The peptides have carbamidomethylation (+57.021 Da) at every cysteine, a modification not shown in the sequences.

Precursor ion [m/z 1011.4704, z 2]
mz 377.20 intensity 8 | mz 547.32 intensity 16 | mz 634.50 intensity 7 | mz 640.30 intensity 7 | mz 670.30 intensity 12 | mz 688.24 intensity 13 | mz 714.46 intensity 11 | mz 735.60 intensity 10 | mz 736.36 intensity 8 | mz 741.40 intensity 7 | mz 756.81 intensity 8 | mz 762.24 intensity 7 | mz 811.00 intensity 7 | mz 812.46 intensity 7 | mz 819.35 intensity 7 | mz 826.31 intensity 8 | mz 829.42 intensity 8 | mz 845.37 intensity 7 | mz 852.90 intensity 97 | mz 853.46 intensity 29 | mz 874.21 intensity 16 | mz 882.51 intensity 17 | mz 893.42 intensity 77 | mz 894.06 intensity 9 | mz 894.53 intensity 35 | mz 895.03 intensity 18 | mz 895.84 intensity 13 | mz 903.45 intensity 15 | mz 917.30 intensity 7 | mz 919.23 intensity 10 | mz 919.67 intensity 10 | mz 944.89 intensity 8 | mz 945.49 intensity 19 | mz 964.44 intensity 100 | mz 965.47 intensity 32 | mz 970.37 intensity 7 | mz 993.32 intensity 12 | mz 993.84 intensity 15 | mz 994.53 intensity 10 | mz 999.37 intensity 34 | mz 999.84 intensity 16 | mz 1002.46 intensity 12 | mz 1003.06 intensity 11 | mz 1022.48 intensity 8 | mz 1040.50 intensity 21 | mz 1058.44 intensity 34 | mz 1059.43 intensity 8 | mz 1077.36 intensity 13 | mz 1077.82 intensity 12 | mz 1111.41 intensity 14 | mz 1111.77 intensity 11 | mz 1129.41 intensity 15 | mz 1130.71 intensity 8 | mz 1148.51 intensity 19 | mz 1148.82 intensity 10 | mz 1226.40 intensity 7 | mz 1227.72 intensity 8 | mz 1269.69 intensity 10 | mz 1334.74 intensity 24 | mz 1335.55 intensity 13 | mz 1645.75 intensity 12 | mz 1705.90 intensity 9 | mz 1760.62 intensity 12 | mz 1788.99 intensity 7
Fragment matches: 377.20 y3 +DSR, 547.32 y5 +AV, 634.50 y6 +S, 893.42 y9 +GTT, 964.44 y10 +A, 1077.36 y11 +L, 1148.51 y12 +A, 1334.74 y13 +W, 852.90 y17++, 688.24 b7, 874.21 b8 +W, 945.49 b9 +A, 1058.44 b10 +L, 1129.41 b11 +A, 1645.75 b17, 1760.62 b18 +D, 819.35 y8-NH3, 670.30 b7-H2O, 1040.50 b10-H2O, 1111.41 b11-H2O, 1269.69 b13-H2O, 1002.46 p-H2O++, 965.47 y10 13C, 1335.55 y13 13C
Call: TSEPGSEWALAGTTSAVDSR [99%]
Monoisotopic mass: 2020.9338 Da
Precursor error: -3.7 ppm
Intensity explained: 57%
Cleavages seen: 10 of 19
Residues whose order the peaks leave open: T1-E3, P4-E7, G12-T14, A16-V17, S19-R20

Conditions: The sample was obtained from Prymnesium parvum. Sample conditions: strain: 12B1; material: lyophilized cell pellet; extract: tryptic peptides (urea/SDS lysate). The sample was digested using trypsin. Setup: Orbitrap Fusion, CID. Fragment m/z values are accurate only to about 0.5.